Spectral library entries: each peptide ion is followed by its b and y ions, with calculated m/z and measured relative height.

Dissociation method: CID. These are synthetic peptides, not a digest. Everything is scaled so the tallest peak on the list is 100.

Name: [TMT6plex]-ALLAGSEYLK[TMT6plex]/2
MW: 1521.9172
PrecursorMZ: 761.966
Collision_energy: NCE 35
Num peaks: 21
301.207 40 b1+
376.276 39 y1+
414.291 67 b2+
463.263 1 y6++
489.360 31 y2+
527.375 83 b3+
555.324 2 y8++
598.413 73 b4+
611.866 2 y9++
652.423 56 y3+
655.434 20 b5+
742.466 24 b6+
781.466 15 y4+
868.498 18 y5+
871.509 37 b7+
925.519 100 y6+
996.556 92 y7+
1034.572 27 b8+
1109.640 51 y8+
1147.656 27 b9+
1222.724 25 y9+

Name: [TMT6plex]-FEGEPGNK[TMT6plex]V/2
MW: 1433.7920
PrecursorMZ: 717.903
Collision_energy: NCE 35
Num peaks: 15
377.239 13 b1+
475.344 7 y2+
506.281 31 b2+
563.303 10 b3+
589.387 5 y3+
646.409 7 y4+
659.364 33 b8++
692.345 82 b4+
743.461 100 y5+
789.398 2 b5+
846.419 2 b6+
872.504 3 y6+
929.525 29 y7+
960.462 6 b7+
1058.568 13 y8+

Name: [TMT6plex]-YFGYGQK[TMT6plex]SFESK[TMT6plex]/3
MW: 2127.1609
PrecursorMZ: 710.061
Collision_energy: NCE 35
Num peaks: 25
376.276 32 y1+
393.234 26 b1+
463.308 49 y2+
540.302 29 b2+
592.350 52 y3+
597.323 15 b3+
651.866 46 b7++
656.387 30 y7++
684.898 51 y8++
695.382 54 b8++
739.419 22 y4+
760.387 22 b4+
766.430 27 y9++
768.916 21 b9++
794.940 69 y10++
817.408 5 b5+
826.451 30 y5+
833.438 95 b10++
868.475 100 y11++
876.953 23 b11++
945.467 17 b6+
1183.709 2 y6+
1368.789 3 y8+
1389.757 2 b8+
1752.900 1 b11+

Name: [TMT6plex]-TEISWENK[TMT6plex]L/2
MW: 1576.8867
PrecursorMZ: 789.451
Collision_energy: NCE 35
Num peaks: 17
331.218 18 b1+
459.766 7 y5++
460.260 90 b2+
489.360 17 y2+
559.824 2 y7++
573.345 54 b3+
603.403 68 y3+
660.377 42 b4+
723.903 73 b8++
732.445 99 y4+
846.456 19 b5+
918.525 44 y5+
975.498 50 b6+
1005.557 100 y6+
1089.541 16 b7+
1118.641 55 y7+
1247.683 27 y8+

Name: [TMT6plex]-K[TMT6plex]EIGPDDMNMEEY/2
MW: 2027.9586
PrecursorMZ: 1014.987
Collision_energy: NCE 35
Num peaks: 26
549.832 34 b6++
571.207 1 y4+
587.428 12 b1+
607.345 59 b7++
672.865 9 b8++
685.250 1 y5+
716.471 25 b2+
729.887 53 b9++
795.407 29 b10++
816.290 4 y6+
829.555 25 b3+
859.928 100 b11++
886.576 13 b4+
924.450 81 b12++
931.317 2 y7+
983.629 9 b5+
1098.656 27 b6+
1143.397 4 y9+
1200.418 8 y10+
1213.683 28 b7+
1313.502 3 y11+
1344.723 7 b8+
1442.545 1 y12+
1458.766 6 b9+
1589.807 3 b10+
1718.849 1 b11+

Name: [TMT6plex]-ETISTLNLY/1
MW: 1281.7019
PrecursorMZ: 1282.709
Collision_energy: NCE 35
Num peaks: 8
359.213 2 b1+
460.260 8 b2+
573.345 22 b3+
660.377 19 b4+
761.424 30 b5+
874.508 50 b6+
988.551 99 b7+
1101.635 100 b8+

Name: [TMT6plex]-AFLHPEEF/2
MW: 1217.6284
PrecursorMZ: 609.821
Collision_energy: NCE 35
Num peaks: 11
295.129 3 y2+
349.713 11 b4++
398.239 1 b5++
448.276 10 b2+
462.761 58 b6++
521.224 67 y4+
527.282 53 b7++
561.360 17 b3+
658.283 2 y5+
698.419 100 b4+
924.514 1 b6+

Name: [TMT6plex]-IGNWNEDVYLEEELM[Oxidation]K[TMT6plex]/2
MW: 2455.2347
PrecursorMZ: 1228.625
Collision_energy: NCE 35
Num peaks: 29
343.254 1 b1+
376.276 10 y1+
400.276 2 b2+
514.319 11 b3+
523.311 5 y2+
636.395 9 y3+
699.873 2 y9++
700.398 12 b4+
765.438 10 y4+
814.441 14 b5+
894.480 13 y5+
943.484 24 b6+
1023.523 13 y6+
1057.501 8 y15++
1058.510 100 b7+
1136.607 14 y7+
1157.579 42 b8+
1299.670 21 y8+
1320.642 27 b9+
1398.739 44 y9+
1433.726 22 b10+
1513.766 16 y10+
1562.769 30 b11+
1642.808 8 y11+
1691.811 19 b12+
1756.851 9 y12+
1820.854 25 b13+
1933.938 13 b14+
1942.931 3 y13+

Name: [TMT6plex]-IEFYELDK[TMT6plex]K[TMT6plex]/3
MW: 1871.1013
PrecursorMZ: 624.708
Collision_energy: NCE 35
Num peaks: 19
343.254 12 b1+
367.270 100 y2++
376.276 11 y1+
424.784 5 y3++
472.297 26 b2+
481.326 42 y4++
545.847 6 y5++
627.379 1 y6++
700.913 41 y7++
733.534 10 y2+
748.924 12 b8++
765.434 46 y8++
782.429 10 b4+
848.561 15 y3+
911.471 19 b5+
961.645 3 y4+
1024.555 5 b6+
1090.687 2 y5+
1139.582 43 b7+

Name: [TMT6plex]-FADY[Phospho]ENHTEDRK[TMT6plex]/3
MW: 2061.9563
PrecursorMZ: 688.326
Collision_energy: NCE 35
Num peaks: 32
266.692 76 y2++
324.206 19 y3++
376.276 29 y1+
377.239 30 b1+
388.727 10 y4++
439.251 19 y5++
448.276 12 b2+
507.780 41 y6++
532.377 24 y2+
563.303 84 b3+
564.802 63 y7++
593.742 9 b7++
629.323 7 y8++
644.266 60 b8++
647.404 23 y3+
708.787 2 b9++
750.838 100 y9++
766.301 11 b10++
776.446 5 y4+
806.332 5 b4+
808.351 20 y10++
843.870 39 y11++
844.351 16 b11++
877.494 6 y5+
935.375 29 b5+
1014.553 2 y6+
1049.418 14 b6+
1128.596 3 y7+
1186.477 5 b7+
1287.524 1 b8+
1416.567 5 b9+
1531.594 13 b10+

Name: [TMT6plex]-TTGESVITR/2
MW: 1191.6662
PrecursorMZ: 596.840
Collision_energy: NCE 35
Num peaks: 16
175.119 6 y1+
276.167 3 y2+
331.218 9 b1+
389.251 3 y3+
432.266 6 b2+
488.319 4 y4+
489.287 5 b3+
575.351 100 y5+
618.330 30 b4+
704.394 4 y6+
705.362 20 b5+
761.415 15 y7+
804.430 48 b6+
862.463 30 y8+
917.514 35 b7+
1018.562 18 b8+